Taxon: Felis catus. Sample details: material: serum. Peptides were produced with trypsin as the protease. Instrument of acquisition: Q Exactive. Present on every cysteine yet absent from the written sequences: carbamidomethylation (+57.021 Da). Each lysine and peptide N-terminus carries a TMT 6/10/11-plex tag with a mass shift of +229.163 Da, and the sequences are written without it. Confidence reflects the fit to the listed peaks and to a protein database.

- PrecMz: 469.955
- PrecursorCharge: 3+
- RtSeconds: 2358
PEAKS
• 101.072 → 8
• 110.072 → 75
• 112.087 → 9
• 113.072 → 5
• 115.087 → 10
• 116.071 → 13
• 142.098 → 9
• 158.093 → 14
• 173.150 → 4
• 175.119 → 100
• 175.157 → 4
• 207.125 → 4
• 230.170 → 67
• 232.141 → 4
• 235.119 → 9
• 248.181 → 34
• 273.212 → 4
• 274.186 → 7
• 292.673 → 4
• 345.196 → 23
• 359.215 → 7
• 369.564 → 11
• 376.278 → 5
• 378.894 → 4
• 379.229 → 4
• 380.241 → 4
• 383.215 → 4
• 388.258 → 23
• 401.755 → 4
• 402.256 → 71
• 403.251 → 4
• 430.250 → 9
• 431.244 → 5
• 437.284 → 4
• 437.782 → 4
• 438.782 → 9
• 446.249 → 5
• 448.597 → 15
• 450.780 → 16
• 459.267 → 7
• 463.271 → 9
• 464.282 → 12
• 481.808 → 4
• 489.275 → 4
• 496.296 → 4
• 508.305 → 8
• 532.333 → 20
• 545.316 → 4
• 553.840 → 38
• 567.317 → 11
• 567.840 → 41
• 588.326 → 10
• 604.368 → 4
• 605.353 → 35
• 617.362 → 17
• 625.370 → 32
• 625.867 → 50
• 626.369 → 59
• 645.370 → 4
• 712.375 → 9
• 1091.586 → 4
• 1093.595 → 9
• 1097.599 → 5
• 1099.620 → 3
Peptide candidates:
- DTKPPHVR [almost certain, 99%]
Mods: only the fixed ones | Elemental formula: C57[13C]8H108N16[15N]2O16 | Share of listed intensity explained: 54% | Source protein: Carboxylic ester hydrolase (CES2, A0ABI7W7D5) | Position in protein: 464-471 | Organism: Felis catus | Neutral mass: 1406.843 Da
Fragment ions: 175.12 (y1) | 274.19 (y2) | 508.31 (y4) | 605.35 (y5) | 481.81 (y6(2+)) | 532.33 (y7(2+)) | 345.20 (b1) | 446.25 (b2) | 402.26 (b3(2+)) | 450.78 (b4(2+)) | 567.84 (b6(2+)) | 617.36 (b7(2+)) | 158.09 (y1-NH3) | 588.33 (y5-NH3) | 464.28 (precursor-NH3(3+)) | 207.13 (PH-CO internal) | 235.12 (PH internal) | 431.24 (PPHV internal) | 110.07 (Imm-H) | 112.09 (Imm-R-NH3) | 230.17 (cleaved tag)